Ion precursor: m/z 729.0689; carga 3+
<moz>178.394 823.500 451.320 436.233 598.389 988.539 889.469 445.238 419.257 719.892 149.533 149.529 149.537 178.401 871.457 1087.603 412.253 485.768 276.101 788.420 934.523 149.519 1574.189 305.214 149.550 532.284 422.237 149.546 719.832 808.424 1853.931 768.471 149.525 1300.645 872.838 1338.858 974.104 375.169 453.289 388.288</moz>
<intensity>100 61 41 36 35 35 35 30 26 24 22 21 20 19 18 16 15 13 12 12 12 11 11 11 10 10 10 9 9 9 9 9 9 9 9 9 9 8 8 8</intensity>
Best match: (tmtpro)-NPTGNTVVM(ox)QPQFK(tmtpro)
Assignment confidence: 99%
Chemical formula: C84[13C]14H159N21[15N]4O28S
Mass error: -0.4 ppm
Matched intensity: 40%
Bonds covered: 8 of 13
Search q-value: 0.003
Protein: Small ribosomal subunit protein mS46 (RSM28, Q03430)
Location: 111-124
Fragment annotation: 305.214 (whole tag), 375.169 (int VM(ox)Q), 412.253 (y4++), 419.257 (b1), 451.320 (y1), 598.389 (y2), 788.420 (b5), 823.500 (y4), 871.457 (b6-H2O), 889.469 (b6), 988.539 (b7), 1087.603 (b8)

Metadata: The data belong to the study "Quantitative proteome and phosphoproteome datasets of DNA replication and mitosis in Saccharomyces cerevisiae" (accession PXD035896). organism=Saccharomyces cerevisiae. The sample: strain: W303; material: cells; genotype: wild type; medium: YEPD (yeast extract, peptone, glucose); method: TMT isobaric labelling. For digestion, trypsin was used. Fragmentation = HCD.